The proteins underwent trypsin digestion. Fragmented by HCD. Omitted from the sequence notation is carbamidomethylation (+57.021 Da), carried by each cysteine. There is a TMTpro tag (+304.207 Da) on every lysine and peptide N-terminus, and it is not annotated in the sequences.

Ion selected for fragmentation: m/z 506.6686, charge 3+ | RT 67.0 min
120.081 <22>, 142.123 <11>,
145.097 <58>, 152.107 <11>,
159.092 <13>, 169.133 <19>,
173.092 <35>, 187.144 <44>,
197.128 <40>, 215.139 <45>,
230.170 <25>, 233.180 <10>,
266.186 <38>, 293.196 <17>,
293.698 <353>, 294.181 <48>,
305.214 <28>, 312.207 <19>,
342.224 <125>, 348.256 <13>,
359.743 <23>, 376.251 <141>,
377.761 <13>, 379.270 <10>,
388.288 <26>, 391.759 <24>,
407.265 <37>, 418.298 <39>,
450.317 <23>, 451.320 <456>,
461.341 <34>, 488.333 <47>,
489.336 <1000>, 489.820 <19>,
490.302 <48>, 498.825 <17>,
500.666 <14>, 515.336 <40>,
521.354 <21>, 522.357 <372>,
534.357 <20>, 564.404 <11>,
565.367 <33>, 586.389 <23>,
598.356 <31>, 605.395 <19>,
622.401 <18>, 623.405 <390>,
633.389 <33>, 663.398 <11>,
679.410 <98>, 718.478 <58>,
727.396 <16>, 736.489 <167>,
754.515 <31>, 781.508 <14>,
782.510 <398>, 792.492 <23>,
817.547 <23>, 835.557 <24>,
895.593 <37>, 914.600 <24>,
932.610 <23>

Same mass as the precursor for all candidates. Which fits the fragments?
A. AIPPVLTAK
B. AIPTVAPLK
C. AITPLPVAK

The answer is A.

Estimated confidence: 99%
Explained peaks:
451.320	y1+
522.357	y2+
623.405	y3+
312.207	y3++
736.489	y4+
835.557	y5+
932.610	y6+
515.336	y7++
376.251	b1+
489.336	b2+
586.389	b3+
782.510	b5+
895.593	b6+
605.395	y3-H2O+
718.478	y4-H2O+
359.743	y4-H2O++
817.547	y5-H2O+
914.600	y6-H2O+
348.256	a1+
461.341	a2+
754.515	a5+
500.666	precursor-H2O+++
145.097	int. TA-CO
169.133	int. PV-CO
173.092	int. TA
187.144	int. LT-CO
197.128	int. PV
215.139	int. LT
294.181	int. PPV
407.265	int. IPPV
305.214	cleaved tag